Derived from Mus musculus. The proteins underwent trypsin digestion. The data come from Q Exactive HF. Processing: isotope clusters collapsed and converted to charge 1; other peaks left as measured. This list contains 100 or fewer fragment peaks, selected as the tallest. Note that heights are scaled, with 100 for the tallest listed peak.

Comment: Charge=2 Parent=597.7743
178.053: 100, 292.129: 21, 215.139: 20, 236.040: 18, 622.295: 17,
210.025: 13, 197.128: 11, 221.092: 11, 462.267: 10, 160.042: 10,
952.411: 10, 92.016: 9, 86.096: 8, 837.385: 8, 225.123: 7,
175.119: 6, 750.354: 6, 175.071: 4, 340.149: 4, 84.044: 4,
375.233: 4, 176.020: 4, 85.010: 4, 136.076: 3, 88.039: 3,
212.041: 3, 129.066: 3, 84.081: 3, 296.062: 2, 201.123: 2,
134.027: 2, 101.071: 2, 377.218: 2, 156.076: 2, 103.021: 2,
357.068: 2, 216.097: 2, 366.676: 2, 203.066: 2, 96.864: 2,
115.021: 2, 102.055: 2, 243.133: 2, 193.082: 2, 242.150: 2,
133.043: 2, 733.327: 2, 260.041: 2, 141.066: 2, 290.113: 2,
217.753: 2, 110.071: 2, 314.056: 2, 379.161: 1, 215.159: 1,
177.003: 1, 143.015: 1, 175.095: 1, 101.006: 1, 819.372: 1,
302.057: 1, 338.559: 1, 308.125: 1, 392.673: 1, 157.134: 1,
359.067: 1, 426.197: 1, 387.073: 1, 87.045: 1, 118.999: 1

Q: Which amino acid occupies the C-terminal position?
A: Residue: arginine (R).

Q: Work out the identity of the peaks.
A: 175.119: y1; 375.233: y3; 462.267: y4; 622.295: y5; 750.354: y6; 837.385: y7; 952.411: y8; 243.133: b2; 733.327: y6-NH3; 366.676: y6-H2O 2+; 819.372: y7-H2O; 225.123: b2-H2O; 340.149: b3-H2O; 102.055: a1; 215.139: a2; 84.044: Imm-E-H2O; 86.096: Imm-L/I; 88.039: Imm-D; 101.071: Imm-Q; 133.043: Imm-C(cam)

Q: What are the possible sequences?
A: ELDSQC(cam)SSLR - 99%